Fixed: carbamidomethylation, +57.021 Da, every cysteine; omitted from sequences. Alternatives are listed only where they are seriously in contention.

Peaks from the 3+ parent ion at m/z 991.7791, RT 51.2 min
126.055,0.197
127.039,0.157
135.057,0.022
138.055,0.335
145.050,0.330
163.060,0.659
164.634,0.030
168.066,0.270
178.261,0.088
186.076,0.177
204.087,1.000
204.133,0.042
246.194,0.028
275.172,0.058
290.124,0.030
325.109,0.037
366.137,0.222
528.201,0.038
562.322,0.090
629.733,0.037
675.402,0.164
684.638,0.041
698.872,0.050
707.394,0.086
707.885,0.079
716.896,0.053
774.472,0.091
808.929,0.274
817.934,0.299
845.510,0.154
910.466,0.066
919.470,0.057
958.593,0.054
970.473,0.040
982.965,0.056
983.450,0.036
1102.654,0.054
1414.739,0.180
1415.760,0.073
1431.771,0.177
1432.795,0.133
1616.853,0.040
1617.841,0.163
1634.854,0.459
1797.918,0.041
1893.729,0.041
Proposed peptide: QSN(+1540.53)GSIAVISSLAGK isolated at M+1 (probable, 90%)
PTMs: an N-glycan of composition HexNAc2Hex7 on N3
Formula: C118H202N20O67
Matched intensity: 55%
Bonds covered: 8 of 14
Source protein: 11-beta-hydroxysteroid dehydrogenase 1 (Hsd11b1, P50172)
Location: 160-174
Organism: Mus musculus
Residues whose order the peaks leave open: Q1-N3, G4-S5, S10-L12, G14-K15
What each peak is: 204.133 y2+, 275.172 y3+, 562.322 y6+, 675.402 y7+, 774.472 y8+, 845.510 y9+, 958.593 y10+, 1102.654 y12+, 138.055 oxonium HexNAc fragment, 168.066 oxonium HexNAc-2H2O, 186.076 oxonium HexNAc-H2O, 204.087 oxonium HexNAc, 366.137 oxonium HexHexNAc, 528.201 oxonium Hex2HexNAc, 817.934 Y1++, 919.470 Y2++, 1431.771 Y0+, 1634.854 Y1+

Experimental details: This sample is of Mus musculus origin. Recorded for this sample: material: liver; time: adult; extract: 80S ribosome (monosome) proteins. Proteins were cut into peptides with trypsin. These are HCD spectra acquired on Orbitrap Fusion Lumos.